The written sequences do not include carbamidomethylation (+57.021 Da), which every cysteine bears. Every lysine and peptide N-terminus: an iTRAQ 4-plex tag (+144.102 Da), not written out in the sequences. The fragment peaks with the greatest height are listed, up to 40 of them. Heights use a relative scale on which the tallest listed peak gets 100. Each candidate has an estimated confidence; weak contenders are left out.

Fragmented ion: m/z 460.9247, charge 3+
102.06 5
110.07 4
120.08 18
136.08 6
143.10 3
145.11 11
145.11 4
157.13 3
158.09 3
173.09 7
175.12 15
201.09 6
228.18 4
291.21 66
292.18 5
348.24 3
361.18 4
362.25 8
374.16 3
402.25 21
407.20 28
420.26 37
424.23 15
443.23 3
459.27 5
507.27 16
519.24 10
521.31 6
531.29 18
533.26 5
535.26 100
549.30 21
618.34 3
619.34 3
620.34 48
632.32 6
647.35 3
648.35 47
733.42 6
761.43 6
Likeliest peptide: FDQLLAEEK (confident)
Modifications: only the fixed ones; Precursor error: -1.3 ppm; Bond coverage: 8 of 8; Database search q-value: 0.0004; Residues the ladder does not order: none
Fragment ions: immonium E at 102.06, immonium F at 120.08, intact tag at 145.11, internal AE-CO at 173.09, internal AE at 201.09, y1 at 291.21, b1 at 292.18, y2-H2O at 402.25, b2 at 407.20, y2 at 420.26, a3 at 507.27, y3-H2O at 531.29, b3 at 535.26, y3 at 549.30, y4 at 620.34, b4 at 648.35, y5 at 733.42, b5 at 761.43

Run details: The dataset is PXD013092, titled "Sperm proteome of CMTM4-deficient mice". The sample analysed here came from Mus musculus. Experimental condition: material: sperm; itraq mix: Cmtm4 knockout and wild type. Digested with trypsin. Acquisition was done on Q Exactive.